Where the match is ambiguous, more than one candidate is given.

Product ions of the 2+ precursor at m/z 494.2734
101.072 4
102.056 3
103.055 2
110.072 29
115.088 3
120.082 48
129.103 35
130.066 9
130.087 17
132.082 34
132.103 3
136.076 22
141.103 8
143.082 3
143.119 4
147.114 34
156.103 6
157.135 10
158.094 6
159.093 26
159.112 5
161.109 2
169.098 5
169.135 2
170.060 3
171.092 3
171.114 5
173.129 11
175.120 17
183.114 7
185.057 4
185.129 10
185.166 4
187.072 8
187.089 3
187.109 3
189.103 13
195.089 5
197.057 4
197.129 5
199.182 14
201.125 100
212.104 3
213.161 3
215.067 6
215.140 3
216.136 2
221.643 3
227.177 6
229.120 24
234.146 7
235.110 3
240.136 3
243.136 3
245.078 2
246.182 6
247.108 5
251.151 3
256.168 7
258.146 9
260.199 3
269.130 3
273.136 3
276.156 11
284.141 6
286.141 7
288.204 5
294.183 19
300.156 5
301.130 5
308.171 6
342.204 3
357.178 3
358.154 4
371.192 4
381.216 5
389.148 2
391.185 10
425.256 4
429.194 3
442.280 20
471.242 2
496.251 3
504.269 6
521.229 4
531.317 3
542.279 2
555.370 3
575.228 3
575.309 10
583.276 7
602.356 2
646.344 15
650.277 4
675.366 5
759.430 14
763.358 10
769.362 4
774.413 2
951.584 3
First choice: DILAAIDEK [secure]
Modifications: none
Molecular formula: C43H74N10O16
Calculated monoisotopic mass: 986.5284 Da
Mass error: +3.9 ppm
Bond coverage: 7 of 8
Protein: Eisosome protein 1 (EIS1, A0A1D8PJ10)
Location: 585-593
Organism: Candida albicans
Ion assignments: 147.114 = y1, 276.156 = y2, 391.185 = y3, 504.269 = y4, 575.309 = y5, 646.344 = y6, 759.430 = y7, 229.120 = b2, 342.204 = b3, 129.103 = y1-H2O, 130.087 = y1-NH3, 258.146 = y2-H2O, 201.125 = a2, 256.168 = LAA internal, 300.156 = AID internal, 371.192 = AAID internal, 102.056 = immonium E

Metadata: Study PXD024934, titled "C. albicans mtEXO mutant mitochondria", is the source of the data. The sample analysed here came from Candida albicans. Experimental condition: material: isolated mitochondria; extract: FASP trypsin digest. Enzyme: trypsin. Tandem mass spectra were obtained on LTQ Orbitrap Elite by means of HCD fragmentation.